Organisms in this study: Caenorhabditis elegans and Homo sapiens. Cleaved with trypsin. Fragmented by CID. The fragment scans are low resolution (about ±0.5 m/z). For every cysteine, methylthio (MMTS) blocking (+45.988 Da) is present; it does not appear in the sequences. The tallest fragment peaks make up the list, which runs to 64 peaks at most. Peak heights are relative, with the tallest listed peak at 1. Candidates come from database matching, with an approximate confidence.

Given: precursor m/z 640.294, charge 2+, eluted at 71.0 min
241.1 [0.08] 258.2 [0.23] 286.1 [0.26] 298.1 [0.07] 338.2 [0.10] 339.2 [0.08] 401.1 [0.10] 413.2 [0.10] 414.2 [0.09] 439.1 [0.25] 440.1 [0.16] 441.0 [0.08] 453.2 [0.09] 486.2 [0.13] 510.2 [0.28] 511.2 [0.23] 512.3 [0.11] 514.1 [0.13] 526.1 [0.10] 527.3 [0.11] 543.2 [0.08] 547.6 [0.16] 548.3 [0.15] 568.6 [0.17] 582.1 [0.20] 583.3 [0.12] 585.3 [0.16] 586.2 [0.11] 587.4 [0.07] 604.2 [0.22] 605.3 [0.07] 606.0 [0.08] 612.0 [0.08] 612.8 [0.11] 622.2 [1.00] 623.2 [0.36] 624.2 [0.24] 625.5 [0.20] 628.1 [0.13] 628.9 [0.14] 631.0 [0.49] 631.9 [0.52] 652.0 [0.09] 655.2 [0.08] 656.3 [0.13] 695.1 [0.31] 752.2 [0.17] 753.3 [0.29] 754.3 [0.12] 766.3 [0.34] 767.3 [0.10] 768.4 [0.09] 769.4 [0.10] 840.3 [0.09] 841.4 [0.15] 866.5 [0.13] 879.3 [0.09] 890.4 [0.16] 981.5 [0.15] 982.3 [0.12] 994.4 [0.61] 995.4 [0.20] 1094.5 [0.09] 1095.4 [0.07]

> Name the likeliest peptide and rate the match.
WVDIALECER (confidence 0.99)

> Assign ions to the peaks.
453.2 y3+; 582.1 y4+; 695.1 y5+; 766.3 y6+; 879.3 y7+; 994.4 y8+; 286.1 b2+; 401.1 b3+; 514.1 b4+; 585.3 b5+; 258.2 a2+; 486.2 a4+; 631.0 precursor-H2O++; 767.3 y6+ M+1; 995.4 y8+ M+1

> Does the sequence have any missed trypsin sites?
No missed sites.

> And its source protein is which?
Pancreatic alpha-amylase (AMY2A, P04746, Homo sapiens), residues 36 to 45; number of other genes with the same peptide: 2.

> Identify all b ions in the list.
b2, b3, b4 and b5.